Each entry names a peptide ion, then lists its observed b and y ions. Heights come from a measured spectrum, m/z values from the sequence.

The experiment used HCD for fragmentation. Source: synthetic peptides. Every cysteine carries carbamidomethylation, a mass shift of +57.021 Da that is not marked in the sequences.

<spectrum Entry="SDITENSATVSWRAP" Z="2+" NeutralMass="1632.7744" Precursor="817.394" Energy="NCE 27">
<masses>116.071 187.108 316.150 343.209 417.198 529.288 546.241 616.320 660.284 715.389 747.316 816.436 818.353 887.473 974.505 1088.548 1217.591 1318.639</masses>
<heights>12 7 20 27 28 26 10 100 7 28 13 52 8 29 42 57 27 30</heights>
<ann>"y1" "y2" "b3" "y3" "b4" "y4" "b5" "y5" "b6" "y6" "b7" "y7" "b8" "y8" "y9" "y10" "y11" "y12"</ann>
</spectrum>

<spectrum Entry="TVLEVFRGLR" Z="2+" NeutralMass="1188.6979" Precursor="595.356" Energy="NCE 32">
<masses>175.119 201.123 288.203 314.207 324.701 345.224 374.235 438.756 443.250 495.298 501.326 542.318 544.832 648.394 747.462 845.488 876.505 902.509 989.589 1015.594</masses>
<heights>82 100 4 20 4 25 60 9 17 44 5 5 15 12 9 10 14 7 21 31</heights>
<ann>"y1" "b2" "y2" "b3" "y5^2" "y3" "y6^2" "y7^2" "b4" "y8^2" "y4" "b5" "y9^2" "y5" "y6" "b7" "y7" "b8" "y8" "b9"</ann>
</spectrum>

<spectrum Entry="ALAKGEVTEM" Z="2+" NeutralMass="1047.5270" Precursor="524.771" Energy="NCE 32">
<masses>150.058 185.128 256.166 279.101 380.149 384.261 385.724 441.282 450.245 489.252 570.325 669.393 770.441 793.376 864.413 899.483</masses>
<heights>100 24 5 8 5 4 3 3 2 10 31 31 21 3 19 15</heights>
<ann>"y1" "b2" "b3" "y2" "y3" "b4" "b8^2" "b5" "b9^2" "y9^2" "b6" "b7" "b8" "y7" "y8" "b9"</ann>
</spectrum>

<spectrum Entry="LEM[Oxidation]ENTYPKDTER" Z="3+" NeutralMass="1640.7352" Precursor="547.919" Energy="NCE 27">
<masses>243.134 373.196 390.169 405.209 454.727 505.251 520.236 562.273 626.794 648.331 700.312 734.303 745.384 764.833 908.447 1009.495 1123.538</masses>
<heights>26 13 2 5 4 3 4 10 20 3 100 3 23 46 3 1 1</heights>
<ann>"b2" "y6^2" "b3" "y3" "y7^2" "y8^2" "y4" "y9^2" "y10^2" "y5" "y11^2" "b6" "y6" "y12^2" "y7" "y8" "y9"</ann>
</spectrum>

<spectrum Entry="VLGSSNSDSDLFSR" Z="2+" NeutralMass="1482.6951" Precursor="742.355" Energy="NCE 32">
<masses>175.119 213.160 262.151 270.181 357.213 409.219 520.736 522.303 564.252 607.768 636.279 637.330 692.821 724.362 839.389 926.421 1040.464 1127.496 1214.528 1271.550 1384.634</masses>
<heights>9 51 19 18 4 24 1 40 1 1 1 12 6 46 31 43 31 37 18 100 5</heights>
<ann>"y1" "b2" "y2" "b3" "b4" "y3" "y9^2" "y4" "y10^2" "y11^2" "y12^2" "y5" "y13^2" "y6" "y7" "y8" "y9" "y10" "y11" "y12" "y13"</ann>
</spectrum>

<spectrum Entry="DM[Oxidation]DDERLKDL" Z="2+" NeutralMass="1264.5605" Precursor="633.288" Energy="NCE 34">
<masses>132.102 247.129 263.070 375.224 378.097 387.229 389.637 444.743 488.308 493.124 502.256 510.227 567.740 575.774 644.409 773.452 778.267 888.479 891.351 1003.505 1019.446 1134.473</masses>
<heights>17 42 45 25 17 10 4 9 7 8 14 25 41 16 24 56 18 44 17 100 11 4</heights>
<ann>"y1" "y2" "b2" "y3" "b3" "y6^2" "b6^2" "y7^2" "y4" "b4" "y8^2" "b8^2" "b9^2" "y9^2" "y5" "y6" "b6" "y7" "b7" "y8" "b8" "b9"</ann>
</spectrum>

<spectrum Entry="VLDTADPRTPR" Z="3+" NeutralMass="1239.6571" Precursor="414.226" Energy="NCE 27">
<masses>213.160 313.690 328.187 457.246 514.760 571.302</masses>
<heights>4 100 2 9 41 18</heights>
<ann>"b2" "y5^2" "b3" "y8^2" "y9^2" "y10^2"</ann>
</spectrum>

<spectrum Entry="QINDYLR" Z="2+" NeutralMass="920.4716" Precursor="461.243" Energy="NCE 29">
<masses>175.119 242.150 288.203 340.672 451.266 566.293 680.336 793.420</masses>
<heights>29 4 22 3 49 32 100 9</heights>
<ann>"y1" "b2" "y2" "y5^2" "y3" "y4" "y5" "y6"</ann>
</spectrum>

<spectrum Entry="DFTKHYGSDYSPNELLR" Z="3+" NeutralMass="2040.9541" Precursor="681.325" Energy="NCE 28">
<masses>175.119 263.103 288.203 364.150 371.216 396.687 401.287 414.732 425.198 468.714 526.228 530.330 607.759 629.304 644.373 651.275 699.802 741.425 792.367 821.344 828.457 839.913 849.389 890.437 936.421 991.521 1051.448 1106.548 1193.580 1214.511 1250.601 1301.543 1413.664</masses>
<heights>9 10 4 3 56 1 7 11 1 4 33 9 7 4 24 15 1 100 4 2 33 3 2 9 3 11 7 4 2 4 4 8 2</heights>
<ann>"y1" "b2" "y2" "b3" "y6^2" "b6^2" "y3" "y7^2" "b7^2" "b8^2" "b9^2" "y4" "b10^2" "b5" "y5" "b11^2" "b12^2" "y6" "b6" "b14^2" "y7" "y14^2" "b7" "y15^2" "b8" "y8" "b9" "y9" "y10" "b10" "y11" "b11" "y12"</ann>
</spectrum>

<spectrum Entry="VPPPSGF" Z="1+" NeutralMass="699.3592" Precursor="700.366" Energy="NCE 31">
<masses>197.128 294.181 310.140 407.193 504.245 601.298</masses>
<heights>16 5 2 14 100 74</heights>
<ann>"b2" "b3" "y3" "y4" "y5" "y6"</ann>
</spectrum>

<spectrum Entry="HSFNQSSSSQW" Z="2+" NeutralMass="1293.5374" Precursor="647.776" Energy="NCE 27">
<masses>205.097 225.098 307.638 333.156 351.154 372.167 394.670 420.188 438.186 481.702 486.210 507.220 545.731 594.252 614.268 681.284 701.300 788.332 809.342 875.364 962.396 1090.455</masses>
<heights>70 9 5 18 11 7 5 15 2 2 14 4 2 3 34 4 30 36 2 35 38 100</heights>
<ann>"y1" "b2" "b5^2" "y2" "b6^2" "b3" "b7^2" "y3" "b8^2" "b9^2" "b4" "y4" "b10^2" "y5" "b5" "y6" "b6" "b7" "y7" "b8" "b9" "b10"</ann>
</spectrum>

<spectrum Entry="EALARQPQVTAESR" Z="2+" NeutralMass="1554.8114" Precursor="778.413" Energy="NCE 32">
<masses>262.151 713.892 887.458 1015.517 1294.675</masses>
<heights>100 100 100 33 67</heights>
<ann>"y2" "y13^2" "y8" "y9" "b12"</ann>
</spectrum>

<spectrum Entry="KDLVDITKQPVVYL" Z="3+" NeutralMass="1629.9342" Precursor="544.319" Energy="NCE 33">
<masses>132.102 244.129 295.165 357.213 394.234 456.282 521.301 569.827 571.309 619.361 668.895 684.393 750.427 785.440 913.535 1041.594</masses>
<heights>76 15 100 10 2 14 15 9 17 18 16 13 2 7 6 6</heights>
<ann>"y1" "b2" "y2" "b3" "y3" "b4" "b9^2" "b10^2" "b5" "b11^2" "b12^2" "b6" "b13^2" "b7" "b8" "b9"</ann>
</spectrum>